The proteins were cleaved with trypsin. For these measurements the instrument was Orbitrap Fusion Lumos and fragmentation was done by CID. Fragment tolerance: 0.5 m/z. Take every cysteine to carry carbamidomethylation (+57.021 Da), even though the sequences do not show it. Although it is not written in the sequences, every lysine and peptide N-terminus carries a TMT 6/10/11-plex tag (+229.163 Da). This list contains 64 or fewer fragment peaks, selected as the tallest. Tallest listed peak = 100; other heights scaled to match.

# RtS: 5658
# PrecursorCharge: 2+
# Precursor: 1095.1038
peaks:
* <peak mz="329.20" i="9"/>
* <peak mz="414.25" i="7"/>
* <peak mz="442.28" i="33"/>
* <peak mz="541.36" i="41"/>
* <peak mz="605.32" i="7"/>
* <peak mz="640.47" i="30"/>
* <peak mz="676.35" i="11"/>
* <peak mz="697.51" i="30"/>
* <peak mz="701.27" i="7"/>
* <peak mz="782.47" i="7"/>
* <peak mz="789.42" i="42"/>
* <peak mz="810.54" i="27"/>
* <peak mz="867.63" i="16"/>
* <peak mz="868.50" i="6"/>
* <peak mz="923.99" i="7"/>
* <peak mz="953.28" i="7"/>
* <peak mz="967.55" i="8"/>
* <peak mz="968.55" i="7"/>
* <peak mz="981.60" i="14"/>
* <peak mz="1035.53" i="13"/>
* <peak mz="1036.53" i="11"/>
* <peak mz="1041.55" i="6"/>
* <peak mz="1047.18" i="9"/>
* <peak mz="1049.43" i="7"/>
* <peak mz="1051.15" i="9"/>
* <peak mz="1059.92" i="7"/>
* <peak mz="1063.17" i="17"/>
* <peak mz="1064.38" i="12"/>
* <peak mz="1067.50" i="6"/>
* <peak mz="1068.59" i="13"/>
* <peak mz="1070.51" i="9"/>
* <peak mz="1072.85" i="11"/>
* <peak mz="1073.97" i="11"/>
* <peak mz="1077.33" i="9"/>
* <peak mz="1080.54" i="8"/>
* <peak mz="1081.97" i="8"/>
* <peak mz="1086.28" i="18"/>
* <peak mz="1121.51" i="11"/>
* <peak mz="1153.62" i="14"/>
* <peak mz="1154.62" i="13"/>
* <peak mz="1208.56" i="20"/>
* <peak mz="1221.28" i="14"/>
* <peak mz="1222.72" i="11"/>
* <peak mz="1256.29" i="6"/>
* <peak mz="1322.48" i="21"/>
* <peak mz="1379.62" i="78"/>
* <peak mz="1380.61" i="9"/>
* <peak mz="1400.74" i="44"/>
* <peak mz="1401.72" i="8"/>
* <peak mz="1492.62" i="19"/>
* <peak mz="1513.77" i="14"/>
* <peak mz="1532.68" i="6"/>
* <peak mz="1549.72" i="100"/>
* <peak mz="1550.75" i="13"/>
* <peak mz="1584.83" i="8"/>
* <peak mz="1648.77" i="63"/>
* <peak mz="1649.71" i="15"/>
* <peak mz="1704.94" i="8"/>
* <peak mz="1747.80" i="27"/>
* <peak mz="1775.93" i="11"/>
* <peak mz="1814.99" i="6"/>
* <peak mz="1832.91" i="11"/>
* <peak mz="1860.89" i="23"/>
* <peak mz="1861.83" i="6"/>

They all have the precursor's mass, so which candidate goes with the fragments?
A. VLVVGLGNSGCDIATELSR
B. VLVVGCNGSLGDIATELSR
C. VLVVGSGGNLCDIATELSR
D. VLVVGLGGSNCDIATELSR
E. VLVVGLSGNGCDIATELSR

Answer: A
Matched b and y ions by option: 26 for A, 17 for B, 18 for C, 22 for D and 22 for E.

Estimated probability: 0.99
Fragment annotation: y15 (1549.72); y13 (1379.62); y16 (1648.77); b12 (1400.74); y7 (789.42); b3 (541.36); b2 (442.28); b4 (640.47); b5 (697.51); b6 (810.54); y17 (1747.80); y18 (1860.89); y12 (1322.48); y11 (1208.56); y14 (1492.62); prec-H2O++ (1086.28); b7 (867.63); y16 isotope (1649.71); b8 (981.60); b13 (1513.77); b9 (1068.59); y15 isotope (1550.75); y10 (1121.51); y6 (676.35); y13 isotope (1380.61); b1 (329.20); b14 (1584.83); b12 isotope (1401.72); a2 (414.25); a6 (782.47); y5 (605.32); y18 isotope (1861.83); b7 isotope (868.50); y15-NH3 (1532.68); b16 (1814.99)